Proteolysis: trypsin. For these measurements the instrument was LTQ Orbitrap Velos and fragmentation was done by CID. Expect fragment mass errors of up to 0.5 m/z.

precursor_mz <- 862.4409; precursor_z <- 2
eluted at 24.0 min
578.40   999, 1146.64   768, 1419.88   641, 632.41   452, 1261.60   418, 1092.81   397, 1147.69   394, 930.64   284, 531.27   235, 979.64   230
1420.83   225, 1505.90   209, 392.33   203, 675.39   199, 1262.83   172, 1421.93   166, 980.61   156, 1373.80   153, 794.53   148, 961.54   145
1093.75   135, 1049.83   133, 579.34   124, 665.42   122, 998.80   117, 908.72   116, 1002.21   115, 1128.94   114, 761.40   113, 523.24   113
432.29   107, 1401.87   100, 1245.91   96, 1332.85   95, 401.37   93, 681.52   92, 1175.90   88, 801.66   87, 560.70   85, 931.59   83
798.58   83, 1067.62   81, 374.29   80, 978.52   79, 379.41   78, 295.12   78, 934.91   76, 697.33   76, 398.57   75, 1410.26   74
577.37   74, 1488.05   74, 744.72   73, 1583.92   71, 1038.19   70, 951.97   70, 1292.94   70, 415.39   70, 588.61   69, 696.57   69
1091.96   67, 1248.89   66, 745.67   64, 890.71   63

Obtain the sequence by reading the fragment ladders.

The precursor ion (m/z 862.4409, charge 2+) has a neutral mass of 1722.867 Da.

Reading from the C-terminal end, the y series starts at water plus a proton (19.018):
y? 432.29: +413.27 = a gap, not read here
y? 531.27: +98.98 = V
y? 632.41: +101.14 = T
y? 930.64: +298.23 = a gap, not read here
y? 1146.64: +216.00 = possibly D + T, or E + S
y? 1261.60: +114.96 = D
y? 1332.85: +71.25 = A
Difference between MH+ and the last y ion: 391.02 = S with the terminal +304.21

b series from the N-terminal end, starting value H+ (1.007):
b1 392.33: +391.32 = S with the terminal +304.21
b? 578.40: +186.07 = possibly W, or A + D, or E + G, or S + V
b? 665.42: +87.02 = S
b? 794.53: +129.11 = E
b? 979.64: +185.11 = possibly A + N, or G + Q
b? 1092.81: +113.17 = L/I
b? 1420.83: +328.02 = a gap, not read here
From the last b ion to the whole peptide (MH+ - H2O): 285.03 = possibly E + R, or V + W

Joining the ladders at b 1420.83 and y 432.29: 128.24 = Q

These steps get as far as (+304.21)-SADSE[185.11]LTVQ[285.03], leaving the gaps open. Leu and Ile weigh the same, so both are written L.

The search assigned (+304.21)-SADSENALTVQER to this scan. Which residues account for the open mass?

- NA: calculated 185.080, observed 185.11
- ER: calculated 285.144, observed 285.03
Whole peptide: calculated 1722.869 Da, measured 1722.867.

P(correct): 99%
Labelled peaks: 432.29 (y3+), 531.27 (y4+), 632.41 (y5+), 930.64 (y8+), 1146.64 (y10+), 1261.60 (y11+), 1332.85 (y12+), 392.33 (b1+), 578.40 (b3+), 665.42 (b4+), 794.53 (b5+), 979.64 (b7+), 1092.81 (b8+), 1420.83 (b11+), 415.39 (y3-NH3+), 798.58 (y7-H2O+), 961.54 (b7-H2O+), 579.34 (b3+ iso1), 931.59 (y8+ iso1), 980.61 (b7+ iso1), 1093.75 (b8+ iso1), 1147.69 (y10+ iso1), 1421.93 (b11+ iso1)